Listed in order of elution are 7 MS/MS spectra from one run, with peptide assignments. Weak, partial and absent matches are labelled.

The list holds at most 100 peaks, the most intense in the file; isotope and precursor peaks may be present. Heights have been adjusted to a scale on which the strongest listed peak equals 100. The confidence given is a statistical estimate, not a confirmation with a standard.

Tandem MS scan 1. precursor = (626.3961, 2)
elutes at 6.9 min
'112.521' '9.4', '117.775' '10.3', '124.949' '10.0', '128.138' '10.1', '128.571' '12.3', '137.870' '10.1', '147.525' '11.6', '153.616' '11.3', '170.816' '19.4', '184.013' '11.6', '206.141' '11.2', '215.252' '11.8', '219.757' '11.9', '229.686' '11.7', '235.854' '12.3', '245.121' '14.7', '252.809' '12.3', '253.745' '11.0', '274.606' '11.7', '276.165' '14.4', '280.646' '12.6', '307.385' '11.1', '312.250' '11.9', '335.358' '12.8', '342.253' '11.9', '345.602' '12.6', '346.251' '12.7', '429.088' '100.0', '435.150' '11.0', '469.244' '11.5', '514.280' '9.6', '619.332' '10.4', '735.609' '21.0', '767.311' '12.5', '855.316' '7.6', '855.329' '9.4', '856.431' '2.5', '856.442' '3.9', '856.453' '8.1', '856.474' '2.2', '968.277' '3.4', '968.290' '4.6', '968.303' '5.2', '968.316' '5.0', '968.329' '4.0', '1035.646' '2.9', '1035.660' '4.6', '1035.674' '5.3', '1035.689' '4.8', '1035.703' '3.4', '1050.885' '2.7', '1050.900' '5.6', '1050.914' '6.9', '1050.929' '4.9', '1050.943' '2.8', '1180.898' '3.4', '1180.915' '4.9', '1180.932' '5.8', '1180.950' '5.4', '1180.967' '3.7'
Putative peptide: no peptide assigned

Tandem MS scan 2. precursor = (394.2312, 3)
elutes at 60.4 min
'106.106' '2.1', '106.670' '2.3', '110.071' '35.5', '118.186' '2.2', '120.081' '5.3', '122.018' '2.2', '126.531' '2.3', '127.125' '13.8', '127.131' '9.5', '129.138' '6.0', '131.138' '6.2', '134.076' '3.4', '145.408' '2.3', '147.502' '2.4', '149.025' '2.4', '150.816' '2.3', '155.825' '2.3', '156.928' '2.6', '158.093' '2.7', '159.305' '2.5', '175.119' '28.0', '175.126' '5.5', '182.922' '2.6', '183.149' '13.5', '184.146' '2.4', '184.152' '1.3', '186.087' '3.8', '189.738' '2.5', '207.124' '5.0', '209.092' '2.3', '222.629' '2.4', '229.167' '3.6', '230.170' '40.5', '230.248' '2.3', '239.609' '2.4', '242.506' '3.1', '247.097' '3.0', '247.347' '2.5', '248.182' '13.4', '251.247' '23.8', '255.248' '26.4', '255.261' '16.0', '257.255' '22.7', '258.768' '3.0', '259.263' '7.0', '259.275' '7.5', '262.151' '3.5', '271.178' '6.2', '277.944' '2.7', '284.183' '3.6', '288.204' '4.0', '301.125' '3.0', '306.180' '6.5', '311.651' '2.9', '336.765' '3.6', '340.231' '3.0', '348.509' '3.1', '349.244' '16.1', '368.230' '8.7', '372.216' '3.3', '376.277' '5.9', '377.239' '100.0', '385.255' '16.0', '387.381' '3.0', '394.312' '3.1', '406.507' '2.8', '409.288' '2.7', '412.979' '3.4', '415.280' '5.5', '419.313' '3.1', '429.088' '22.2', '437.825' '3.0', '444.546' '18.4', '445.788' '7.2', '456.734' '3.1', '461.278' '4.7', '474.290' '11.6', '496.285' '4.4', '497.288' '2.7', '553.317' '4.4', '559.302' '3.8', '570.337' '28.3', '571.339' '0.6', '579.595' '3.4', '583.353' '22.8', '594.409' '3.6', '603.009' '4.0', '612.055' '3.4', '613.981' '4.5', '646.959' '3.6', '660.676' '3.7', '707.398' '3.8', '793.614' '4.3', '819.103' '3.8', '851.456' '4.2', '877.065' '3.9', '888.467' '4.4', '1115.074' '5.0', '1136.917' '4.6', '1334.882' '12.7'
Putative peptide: [+229.1629]-FPHGQPLR
Probability correct: 90%
Peak assignments: b(1) = 377.239; intact tag = 230.170; imm(H) = 110.071; y(5) = 570.337; y(1) = 175.119; a(3) = 583.353; a(1) = 349.244; y(3) = 385.255; reporter = 127.125; b(2) = 474.290; reporter = 127.131; y(3)-NH3 = 368.230; b(3)^2+ = 306.180; y(2)-NH3 = 271.178; reporter = 131.138; reporter = 129.138; imm(F) = 120.081; y(5)-NH3 = 553.317; y(4)-NH3 = 496.285; y(2) = 288.204; internal-GQ = 186.087; y(6) = 707.398; y(4)-NH3 13C = 497.288; y(1)-NH3 = 158.093; y(5) 13C = 571.339

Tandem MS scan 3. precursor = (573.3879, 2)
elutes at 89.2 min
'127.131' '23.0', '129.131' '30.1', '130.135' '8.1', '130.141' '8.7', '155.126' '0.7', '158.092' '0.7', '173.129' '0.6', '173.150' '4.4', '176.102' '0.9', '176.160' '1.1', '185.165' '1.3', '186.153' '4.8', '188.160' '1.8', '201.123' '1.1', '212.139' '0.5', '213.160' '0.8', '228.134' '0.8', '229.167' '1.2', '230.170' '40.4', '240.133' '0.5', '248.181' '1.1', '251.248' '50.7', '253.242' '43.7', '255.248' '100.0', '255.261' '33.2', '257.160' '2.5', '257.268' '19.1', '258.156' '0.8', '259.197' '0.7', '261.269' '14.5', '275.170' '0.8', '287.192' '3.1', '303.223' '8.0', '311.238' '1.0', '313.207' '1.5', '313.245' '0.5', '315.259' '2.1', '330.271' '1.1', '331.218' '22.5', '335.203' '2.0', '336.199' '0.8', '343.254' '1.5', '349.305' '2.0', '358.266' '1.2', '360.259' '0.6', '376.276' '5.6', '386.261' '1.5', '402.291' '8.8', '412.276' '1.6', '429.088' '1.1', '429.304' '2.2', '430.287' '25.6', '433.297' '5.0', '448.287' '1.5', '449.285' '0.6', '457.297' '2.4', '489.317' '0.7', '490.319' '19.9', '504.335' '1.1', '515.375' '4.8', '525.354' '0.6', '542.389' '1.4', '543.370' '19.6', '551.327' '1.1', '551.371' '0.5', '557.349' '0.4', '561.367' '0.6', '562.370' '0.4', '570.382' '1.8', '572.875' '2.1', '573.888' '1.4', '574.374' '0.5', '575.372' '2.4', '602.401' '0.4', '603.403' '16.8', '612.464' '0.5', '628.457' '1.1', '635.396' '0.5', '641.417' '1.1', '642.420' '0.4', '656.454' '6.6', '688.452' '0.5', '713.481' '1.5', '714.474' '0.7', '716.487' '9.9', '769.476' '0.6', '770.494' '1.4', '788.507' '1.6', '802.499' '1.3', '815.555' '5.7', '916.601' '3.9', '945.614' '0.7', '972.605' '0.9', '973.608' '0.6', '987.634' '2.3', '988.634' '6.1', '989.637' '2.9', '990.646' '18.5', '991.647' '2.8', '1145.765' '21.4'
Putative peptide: [+229.1629]-TVIIGGK[+229.1629]
Probability correct: 90%
Peak assignments: intact tag = 230.170; reporter = 129.131; b(2) = 430.287; reporter = 127.131; b(1) = 331.218; precursor = 1145.765; y(3) = 490.319; b(3) = 543.370; y(4) = 603.403; y(5) = 716.487; a(2) = 402.291; reporter = 130.141; reporter = 130.135; a(1) = 303.223; b(4) = 656.454; y(6) = 815.555; y(1) = 376.276; y(2) = 433.297; a(3) = 515.375; b(2)-H2O = 412.276; b(5) = 713.481; b(6) = 770.494; y(1)-H2O = 358.266; a(4) = 628.457; internal-IGG = 228.134; b(3)-H2O = 525.354

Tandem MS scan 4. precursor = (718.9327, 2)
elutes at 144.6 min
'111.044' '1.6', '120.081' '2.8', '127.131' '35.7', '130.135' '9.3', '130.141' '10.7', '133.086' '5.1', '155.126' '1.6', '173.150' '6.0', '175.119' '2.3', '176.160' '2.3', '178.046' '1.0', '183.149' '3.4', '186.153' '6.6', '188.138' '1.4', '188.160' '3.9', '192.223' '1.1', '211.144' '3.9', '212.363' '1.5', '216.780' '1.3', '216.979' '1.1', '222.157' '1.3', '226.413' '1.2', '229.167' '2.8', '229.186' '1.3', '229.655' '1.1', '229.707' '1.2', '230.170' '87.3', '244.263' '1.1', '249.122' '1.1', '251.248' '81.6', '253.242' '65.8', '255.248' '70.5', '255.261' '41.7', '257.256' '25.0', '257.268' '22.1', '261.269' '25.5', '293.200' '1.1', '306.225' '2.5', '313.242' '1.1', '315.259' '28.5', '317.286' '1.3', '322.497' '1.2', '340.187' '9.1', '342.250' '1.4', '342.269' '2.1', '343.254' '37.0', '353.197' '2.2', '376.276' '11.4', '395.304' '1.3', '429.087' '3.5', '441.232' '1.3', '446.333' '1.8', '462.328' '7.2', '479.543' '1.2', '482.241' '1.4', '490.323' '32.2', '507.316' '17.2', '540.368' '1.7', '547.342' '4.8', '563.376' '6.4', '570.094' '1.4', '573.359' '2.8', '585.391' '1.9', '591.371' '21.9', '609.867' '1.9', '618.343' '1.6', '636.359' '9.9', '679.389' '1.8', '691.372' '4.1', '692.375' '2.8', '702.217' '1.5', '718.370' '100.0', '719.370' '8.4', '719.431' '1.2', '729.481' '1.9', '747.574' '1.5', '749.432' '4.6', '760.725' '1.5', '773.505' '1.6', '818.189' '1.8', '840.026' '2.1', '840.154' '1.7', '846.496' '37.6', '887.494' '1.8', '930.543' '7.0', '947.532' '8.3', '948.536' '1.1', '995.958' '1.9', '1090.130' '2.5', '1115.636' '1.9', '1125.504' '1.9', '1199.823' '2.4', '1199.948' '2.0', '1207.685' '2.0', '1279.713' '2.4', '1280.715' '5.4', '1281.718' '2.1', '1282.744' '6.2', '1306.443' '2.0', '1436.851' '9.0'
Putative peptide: [+229.1629]-LFTPLEMK[+229.1629]
Probability correct: 95%
Peak assignments: intact tag = 230.170; y(5) = 846.496; b(1) = 343.254; reporter = 127.131; b(2) = 490.323; a(1) = 315.259; b(3) = 591.371; y(2) = 507.316; y(1) = 376.276; reporter = 130.141; y(3) = 636.359; reporter = 130.135; internal-PLE = 340.187; precursor = 1436.851; a(2) = 462.328; b(6) = 930.543; a(3) = 563.376; b(3)-H2O = 573.359; imm(F) = 120.081; y(3)-H2O = 618.343; internal-TPLE = 441.232

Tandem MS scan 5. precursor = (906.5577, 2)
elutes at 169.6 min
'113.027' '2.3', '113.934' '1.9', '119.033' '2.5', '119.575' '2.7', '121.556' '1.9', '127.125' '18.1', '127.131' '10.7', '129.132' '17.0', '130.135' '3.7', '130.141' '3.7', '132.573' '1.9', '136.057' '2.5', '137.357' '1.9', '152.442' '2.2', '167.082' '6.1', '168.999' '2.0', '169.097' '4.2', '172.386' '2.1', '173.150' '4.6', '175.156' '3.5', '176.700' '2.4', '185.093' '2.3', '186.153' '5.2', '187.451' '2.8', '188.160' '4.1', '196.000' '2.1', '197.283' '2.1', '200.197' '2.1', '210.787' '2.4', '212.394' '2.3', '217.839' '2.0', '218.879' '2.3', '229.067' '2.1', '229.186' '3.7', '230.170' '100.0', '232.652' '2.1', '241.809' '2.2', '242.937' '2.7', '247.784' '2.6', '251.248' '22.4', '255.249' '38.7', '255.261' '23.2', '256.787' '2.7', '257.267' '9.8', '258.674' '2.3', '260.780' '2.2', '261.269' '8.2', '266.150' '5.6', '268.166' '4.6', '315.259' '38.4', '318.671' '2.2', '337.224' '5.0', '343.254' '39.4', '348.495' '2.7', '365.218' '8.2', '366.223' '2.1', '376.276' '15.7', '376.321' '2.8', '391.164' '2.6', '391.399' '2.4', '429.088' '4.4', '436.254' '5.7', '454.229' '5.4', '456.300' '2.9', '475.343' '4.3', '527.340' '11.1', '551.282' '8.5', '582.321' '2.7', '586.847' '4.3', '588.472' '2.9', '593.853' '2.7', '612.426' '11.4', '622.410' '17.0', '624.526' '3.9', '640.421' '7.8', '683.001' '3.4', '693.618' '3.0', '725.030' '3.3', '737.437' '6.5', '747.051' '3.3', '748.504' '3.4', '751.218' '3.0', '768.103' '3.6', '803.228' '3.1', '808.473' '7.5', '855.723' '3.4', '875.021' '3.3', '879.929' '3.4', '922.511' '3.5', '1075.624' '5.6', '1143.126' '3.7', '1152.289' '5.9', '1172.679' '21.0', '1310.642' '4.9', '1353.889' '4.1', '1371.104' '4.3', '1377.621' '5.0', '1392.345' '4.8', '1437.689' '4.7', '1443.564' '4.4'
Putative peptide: no reliable match

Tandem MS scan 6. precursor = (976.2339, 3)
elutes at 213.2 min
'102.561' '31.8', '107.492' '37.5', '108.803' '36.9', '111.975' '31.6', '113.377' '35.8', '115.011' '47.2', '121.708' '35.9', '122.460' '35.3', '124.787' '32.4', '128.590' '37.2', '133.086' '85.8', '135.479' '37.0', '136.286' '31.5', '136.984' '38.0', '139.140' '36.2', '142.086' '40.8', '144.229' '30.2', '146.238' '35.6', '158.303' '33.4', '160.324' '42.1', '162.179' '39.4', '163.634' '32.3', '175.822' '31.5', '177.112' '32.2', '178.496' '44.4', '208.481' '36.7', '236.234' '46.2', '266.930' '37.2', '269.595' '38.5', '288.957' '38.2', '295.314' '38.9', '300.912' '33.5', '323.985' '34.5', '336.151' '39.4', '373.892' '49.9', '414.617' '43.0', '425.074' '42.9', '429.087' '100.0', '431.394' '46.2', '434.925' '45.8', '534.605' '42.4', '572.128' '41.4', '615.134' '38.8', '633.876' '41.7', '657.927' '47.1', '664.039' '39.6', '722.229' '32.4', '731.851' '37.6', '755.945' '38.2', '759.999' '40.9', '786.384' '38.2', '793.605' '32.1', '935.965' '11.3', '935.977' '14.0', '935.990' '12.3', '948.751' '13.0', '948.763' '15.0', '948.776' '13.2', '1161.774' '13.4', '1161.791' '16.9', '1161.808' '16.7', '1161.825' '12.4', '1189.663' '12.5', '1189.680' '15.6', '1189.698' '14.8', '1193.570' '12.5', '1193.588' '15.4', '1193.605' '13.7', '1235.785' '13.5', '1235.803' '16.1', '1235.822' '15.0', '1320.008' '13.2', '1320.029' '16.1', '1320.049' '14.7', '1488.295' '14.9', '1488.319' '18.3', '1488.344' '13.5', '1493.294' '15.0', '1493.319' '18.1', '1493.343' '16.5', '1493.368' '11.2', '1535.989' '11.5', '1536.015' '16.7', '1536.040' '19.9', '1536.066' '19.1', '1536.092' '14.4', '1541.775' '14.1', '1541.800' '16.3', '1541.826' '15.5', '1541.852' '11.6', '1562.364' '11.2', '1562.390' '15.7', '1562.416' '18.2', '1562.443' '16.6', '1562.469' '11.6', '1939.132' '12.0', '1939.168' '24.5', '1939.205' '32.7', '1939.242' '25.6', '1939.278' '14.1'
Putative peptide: no reliable match

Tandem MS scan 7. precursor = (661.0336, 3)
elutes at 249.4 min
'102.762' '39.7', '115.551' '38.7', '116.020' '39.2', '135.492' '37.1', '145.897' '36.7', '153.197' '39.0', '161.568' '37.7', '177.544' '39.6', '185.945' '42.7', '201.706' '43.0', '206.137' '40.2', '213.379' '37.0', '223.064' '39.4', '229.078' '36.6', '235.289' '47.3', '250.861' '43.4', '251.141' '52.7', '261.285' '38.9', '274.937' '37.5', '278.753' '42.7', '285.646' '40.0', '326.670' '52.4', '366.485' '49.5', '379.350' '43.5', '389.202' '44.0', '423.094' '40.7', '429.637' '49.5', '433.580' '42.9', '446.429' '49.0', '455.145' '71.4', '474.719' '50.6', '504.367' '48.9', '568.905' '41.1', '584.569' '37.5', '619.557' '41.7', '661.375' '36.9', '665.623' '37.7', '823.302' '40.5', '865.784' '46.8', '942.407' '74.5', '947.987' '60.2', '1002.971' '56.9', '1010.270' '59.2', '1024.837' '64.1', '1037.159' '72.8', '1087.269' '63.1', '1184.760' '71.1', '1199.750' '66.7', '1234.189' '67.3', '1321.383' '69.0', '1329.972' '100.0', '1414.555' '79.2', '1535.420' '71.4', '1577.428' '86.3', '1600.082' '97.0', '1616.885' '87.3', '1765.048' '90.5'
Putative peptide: unidentified

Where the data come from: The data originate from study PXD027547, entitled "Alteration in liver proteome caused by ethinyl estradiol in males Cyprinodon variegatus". Species of origin: Cyprinodon variegatus. Recorded for this sample: run type: fraction series; material: liver; sex: male; TMT mix: 5 ethinyl estradiol 100 ng/L pools and 5 solvent control (DMSO) pools; time: 7 days exposure. enzyme=trypsin. MS instrument: LTQ Orbitrap Elite.